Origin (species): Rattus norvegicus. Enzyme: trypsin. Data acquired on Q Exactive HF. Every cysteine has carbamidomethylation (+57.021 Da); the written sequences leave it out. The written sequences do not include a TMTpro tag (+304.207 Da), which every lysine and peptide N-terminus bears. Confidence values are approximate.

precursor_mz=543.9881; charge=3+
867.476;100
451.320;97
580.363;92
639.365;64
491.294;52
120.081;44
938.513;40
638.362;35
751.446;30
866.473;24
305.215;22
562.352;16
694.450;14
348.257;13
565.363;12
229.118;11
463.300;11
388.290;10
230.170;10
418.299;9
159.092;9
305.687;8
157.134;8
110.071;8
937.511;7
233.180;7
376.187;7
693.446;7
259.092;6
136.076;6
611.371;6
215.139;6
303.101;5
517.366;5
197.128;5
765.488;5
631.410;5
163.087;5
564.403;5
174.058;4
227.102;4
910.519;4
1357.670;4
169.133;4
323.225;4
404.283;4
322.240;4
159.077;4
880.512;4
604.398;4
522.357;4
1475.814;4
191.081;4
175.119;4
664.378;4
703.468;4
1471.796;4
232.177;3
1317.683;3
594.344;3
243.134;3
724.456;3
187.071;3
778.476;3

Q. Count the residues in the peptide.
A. The peptide is 8 residues long.

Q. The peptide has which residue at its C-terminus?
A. Residue: lysine (K).

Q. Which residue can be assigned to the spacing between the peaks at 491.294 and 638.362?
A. The residue mass of phenylalanine (F) is 147.068, which matches the gap of 147.068.

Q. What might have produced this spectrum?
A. WFLDALEK (confidence 0.99)

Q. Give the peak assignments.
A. 120.081: imm. F, 159.077: int DA-CO, 159.092: imm. W, 187.071: int DA, 215.139: int LE-CO, 229.118: int LD, 243.134: int LE, 305.215: cleaved tag, 376.187: int FLD, 451.320: y1, 463.300: a1, 491.294: b1, 562.352: y2-H2O, 580.363: y2, 638.362: b2, 693.446: y3, 751.446: b3, 866.473: b4, 937.511: b5

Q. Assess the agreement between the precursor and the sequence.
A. The computed m/z is 543.9881; the error is therefore +0.1 ppm.